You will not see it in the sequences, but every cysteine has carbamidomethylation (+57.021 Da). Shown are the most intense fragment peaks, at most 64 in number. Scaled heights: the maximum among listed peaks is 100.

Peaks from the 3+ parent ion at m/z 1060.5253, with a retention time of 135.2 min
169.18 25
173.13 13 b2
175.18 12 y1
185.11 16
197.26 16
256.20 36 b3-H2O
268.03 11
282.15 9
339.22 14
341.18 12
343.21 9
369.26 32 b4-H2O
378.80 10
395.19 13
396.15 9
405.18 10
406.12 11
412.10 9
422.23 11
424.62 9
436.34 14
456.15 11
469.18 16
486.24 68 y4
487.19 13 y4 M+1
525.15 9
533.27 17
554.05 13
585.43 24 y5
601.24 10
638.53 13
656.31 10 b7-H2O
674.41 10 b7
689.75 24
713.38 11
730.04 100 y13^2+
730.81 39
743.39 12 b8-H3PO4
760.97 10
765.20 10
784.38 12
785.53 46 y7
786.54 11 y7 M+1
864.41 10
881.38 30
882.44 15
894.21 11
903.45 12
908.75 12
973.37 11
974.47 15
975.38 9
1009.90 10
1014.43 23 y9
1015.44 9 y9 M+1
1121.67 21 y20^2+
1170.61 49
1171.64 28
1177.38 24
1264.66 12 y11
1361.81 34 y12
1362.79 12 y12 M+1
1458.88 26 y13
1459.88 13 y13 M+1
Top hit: TATISAES(ph)PPPLQYNAPPSYNDTVVPLTR
Certainty: 0.80
Also possible: TAT(ph)ISAESPPPLQYNAPPSYNDTVVPLTR (prob. 0.10)
Localization is not certain.
Species: Saccharomyces cerevisiae

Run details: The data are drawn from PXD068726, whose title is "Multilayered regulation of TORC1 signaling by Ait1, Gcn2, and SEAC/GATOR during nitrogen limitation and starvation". The sample originates from Saccharomyces cerevisiae. The digest was prepared with trypsin. The spectra were recorded on Orbitrap Fusion Lumos. Fragments were measured at unit resolution, so match them within 0.5 m/z.